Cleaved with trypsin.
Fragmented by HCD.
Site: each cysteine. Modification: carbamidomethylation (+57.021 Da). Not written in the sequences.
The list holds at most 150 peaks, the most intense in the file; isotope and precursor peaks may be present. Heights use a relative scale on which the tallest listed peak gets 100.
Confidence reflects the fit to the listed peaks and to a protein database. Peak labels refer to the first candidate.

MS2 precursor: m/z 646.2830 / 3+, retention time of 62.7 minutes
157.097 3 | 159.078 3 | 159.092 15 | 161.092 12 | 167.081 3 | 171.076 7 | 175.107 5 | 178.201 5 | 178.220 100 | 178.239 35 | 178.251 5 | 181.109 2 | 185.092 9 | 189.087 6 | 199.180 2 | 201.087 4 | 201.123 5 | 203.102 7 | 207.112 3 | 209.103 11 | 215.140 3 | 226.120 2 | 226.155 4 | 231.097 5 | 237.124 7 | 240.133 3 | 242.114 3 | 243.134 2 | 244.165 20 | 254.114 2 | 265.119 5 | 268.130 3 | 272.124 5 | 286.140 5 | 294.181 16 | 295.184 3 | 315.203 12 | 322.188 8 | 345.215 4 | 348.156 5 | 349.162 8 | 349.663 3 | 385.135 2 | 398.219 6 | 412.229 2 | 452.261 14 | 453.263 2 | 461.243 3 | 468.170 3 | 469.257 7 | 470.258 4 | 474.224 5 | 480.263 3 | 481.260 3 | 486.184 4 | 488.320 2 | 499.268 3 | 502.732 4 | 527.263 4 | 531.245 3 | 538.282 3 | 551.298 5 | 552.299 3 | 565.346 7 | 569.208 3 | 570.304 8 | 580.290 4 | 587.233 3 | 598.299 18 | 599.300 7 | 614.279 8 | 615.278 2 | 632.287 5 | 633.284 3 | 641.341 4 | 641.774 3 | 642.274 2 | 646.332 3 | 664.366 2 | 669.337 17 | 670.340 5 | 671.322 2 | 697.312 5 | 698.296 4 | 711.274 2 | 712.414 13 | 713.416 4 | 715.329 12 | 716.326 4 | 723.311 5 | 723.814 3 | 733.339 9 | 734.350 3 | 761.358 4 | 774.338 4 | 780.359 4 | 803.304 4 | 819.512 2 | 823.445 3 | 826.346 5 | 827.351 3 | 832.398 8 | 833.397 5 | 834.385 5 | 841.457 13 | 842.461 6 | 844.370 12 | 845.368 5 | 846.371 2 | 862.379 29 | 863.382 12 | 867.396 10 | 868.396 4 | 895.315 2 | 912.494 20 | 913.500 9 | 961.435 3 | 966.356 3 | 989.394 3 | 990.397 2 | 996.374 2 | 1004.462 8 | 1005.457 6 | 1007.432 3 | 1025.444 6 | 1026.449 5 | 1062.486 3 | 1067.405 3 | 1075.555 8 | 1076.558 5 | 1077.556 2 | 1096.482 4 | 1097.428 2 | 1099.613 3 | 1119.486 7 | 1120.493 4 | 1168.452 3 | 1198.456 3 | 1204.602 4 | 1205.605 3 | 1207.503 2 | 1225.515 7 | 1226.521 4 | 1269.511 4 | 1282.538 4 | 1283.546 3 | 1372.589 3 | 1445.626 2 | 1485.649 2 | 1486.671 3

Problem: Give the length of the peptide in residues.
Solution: A total of 16 residues.

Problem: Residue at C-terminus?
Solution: K = lysine.

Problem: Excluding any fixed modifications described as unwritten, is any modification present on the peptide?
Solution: Nope.

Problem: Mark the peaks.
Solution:
| m/z | ion |
|---|---|
| 294.181 | y2 |
| 480.263 | y3 |
| 551.298 | y4 |
| 780.359 | y6 |
| 867.396 | y7 |
| 1004.462 | y8 |
| 502.732 | y8++ |
| 1119.486 | y9 |
| 1282.538 | y10 |
| 641.774 | y10++ |
| 1445.626 | y11 |
| 723.311 | y11++ |
| 189.087 | b2 |
| 171.076 | b2-H2O |
| 272.124 | b3-H2O |
| 474.224 | b5-H2O |
| 161.092 | a2 |
| 159.092 | imm W |
| 295.184 | y2 13C |
| 552.299 | y4 13C |
| 642.274 | y10++ 13C |
| 723.814 | y11++ 13C |
| 868.396 | y7 13C |
| 1005.457 | y8 13C |
| 1120.493 | y9 13C |
| 1283.546 | y10 13C |

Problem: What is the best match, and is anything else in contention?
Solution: STTTTYYDHSNDAWFK, 99%

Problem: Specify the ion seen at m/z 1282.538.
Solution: The ion observed at m/z 1282.538 is y10. It represents the last 10 residues (YDHSNDAWFK), charge 1+.

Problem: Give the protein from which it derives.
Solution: SNW/SKI-interacting protein (SKIP, O80653), residues 12 to 27; it is shared, with other genes numbering 2.

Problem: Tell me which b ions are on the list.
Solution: b2.